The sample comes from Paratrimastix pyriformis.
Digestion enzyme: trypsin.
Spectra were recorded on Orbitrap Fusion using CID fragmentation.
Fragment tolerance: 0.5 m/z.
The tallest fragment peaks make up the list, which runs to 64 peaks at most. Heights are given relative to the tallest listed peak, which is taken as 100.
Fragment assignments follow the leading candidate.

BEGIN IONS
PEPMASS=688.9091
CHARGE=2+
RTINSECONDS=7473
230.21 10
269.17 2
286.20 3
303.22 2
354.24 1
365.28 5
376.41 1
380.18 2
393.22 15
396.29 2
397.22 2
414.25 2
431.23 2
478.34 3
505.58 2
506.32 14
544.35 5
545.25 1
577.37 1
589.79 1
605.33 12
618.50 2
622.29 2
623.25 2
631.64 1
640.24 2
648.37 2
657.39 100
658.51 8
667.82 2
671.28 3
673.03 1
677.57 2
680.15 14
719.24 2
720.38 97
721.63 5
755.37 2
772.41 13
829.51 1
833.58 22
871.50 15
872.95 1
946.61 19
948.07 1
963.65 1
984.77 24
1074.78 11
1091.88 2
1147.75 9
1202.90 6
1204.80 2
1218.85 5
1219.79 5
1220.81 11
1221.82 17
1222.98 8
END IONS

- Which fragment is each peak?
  {"y2-NH3": 286.20, "y2": 303.22, "a1": 365.28, "b1": 393.22, "y3-NH3": 414.25, "y3": 431.23, "a2": 478.34, "b2": 506.32, "y4": 544.35, "y4 isotope": 545.25, "a3": 577.37, "b3": 605.33, "y5": 657.39, "y5 isotope": 658.51, "p-H2O++": 680.15, "b4": 720.38, "y6": 772.41, "b5": 833.58, "y7": 871.50, "b6": 946.61, "y8": 984.77, "b7": 1074.78, "b8": 1202.90}

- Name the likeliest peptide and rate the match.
  (tmt)-YLVDLLQQR (very strong)

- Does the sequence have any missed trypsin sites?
  None.

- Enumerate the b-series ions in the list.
  b1, b2, b3, b4, b5, b6, b7 and b8.